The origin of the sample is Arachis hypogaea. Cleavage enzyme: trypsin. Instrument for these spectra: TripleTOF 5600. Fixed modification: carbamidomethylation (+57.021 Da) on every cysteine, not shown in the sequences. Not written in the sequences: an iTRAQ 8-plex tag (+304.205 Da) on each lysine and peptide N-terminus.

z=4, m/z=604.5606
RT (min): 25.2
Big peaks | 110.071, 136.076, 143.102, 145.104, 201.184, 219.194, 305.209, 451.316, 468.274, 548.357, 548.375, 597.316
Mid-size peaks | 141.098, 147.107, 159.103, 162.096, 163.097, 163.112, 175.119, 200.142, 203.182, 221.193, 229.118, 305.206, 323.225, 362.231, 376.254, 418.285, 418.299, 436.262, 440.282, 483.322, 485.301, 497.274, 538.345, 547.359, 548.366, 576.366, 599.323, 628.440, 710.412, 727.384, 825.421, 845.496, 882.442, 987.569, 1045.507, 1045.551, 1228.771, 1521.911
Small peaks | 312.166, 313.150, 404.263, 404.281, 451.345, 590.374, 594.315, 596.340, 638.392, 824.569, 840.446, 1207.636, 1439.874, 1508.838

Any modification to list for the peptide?
No.

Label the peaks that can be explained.
451.316: y(1)+ +K; 548.375: y(2)+ +P; 468.274: b(1)+ +Y; 597.316: b(2)+ +E; 710.412: b(3)+ +I; 825.421: b(4)+ +D; 882.442: b(5)+ +G; 1045.507: b(6)+ +Y; 440.282: a(1)+; 136.076: immonium Y; 305.209: cleaved tag

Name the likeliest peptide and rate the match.
YEIDGYIYNSSEEPK (99%)